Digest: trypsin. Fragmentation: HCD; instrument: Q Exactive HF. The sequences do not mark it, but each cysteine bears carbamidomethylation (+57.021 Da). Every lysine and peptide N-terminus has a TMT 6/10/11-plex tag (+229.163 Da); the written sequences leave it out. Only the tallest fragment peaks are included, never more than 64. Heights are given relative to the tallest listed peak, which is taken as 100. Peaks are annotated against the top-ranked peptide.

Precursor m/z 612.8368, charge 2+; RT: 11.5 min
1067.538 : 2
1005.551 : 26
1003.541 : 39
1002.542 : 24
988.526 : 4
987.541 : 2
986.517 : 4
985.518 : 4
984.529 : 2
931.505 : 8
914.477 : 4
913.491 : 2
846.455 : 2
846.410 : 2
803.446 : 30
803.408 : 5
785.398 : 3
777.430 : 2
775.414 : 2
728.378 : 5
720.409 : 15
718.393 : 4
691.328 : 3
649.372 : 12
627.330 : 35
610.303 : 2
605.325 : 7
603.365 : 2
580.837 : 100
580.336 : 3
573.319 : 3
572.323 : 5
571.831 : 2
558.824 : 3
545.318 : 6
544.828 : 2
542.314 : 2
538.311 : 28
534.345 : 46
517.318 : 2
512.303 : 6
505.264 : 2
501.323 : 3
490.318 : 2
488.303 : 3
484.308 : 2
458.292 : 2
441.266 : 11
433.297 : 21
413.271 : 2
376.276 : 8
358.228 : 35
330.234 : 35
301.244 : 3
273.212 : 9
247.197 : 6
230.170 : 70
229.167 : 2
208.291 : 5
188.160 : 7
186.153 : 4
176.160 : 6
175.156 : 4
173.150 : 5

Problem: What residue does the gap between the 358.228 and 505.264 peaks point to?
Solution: Observed 147.036, residue mass 147.035, matched to methionine (M) with oxidation.

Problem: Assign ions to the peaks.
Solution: {"intact tag": 230.170, "a1": 330.234, "b1": 358.228, "y1": 376.276, "y2": 433.297, "b2-CH4SO": 441.266, "b2": 505.264, "b3-CH4SO": 512.303, "y3-NH3": 517.318, "y3": 534.345, "precursor-CH4SO^2": 580.837, "b4-CH4SO": 627.330, "y4": 649.372, "b4": 691.328, "y5": 720.409, "b5-CH4SO": 728.378, "b6-CH4SO": 785.398, "y6-CH4SO": 803.446}

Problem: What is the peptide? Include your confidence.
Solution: QM[+15.9949]ADTGK (confidence 99%)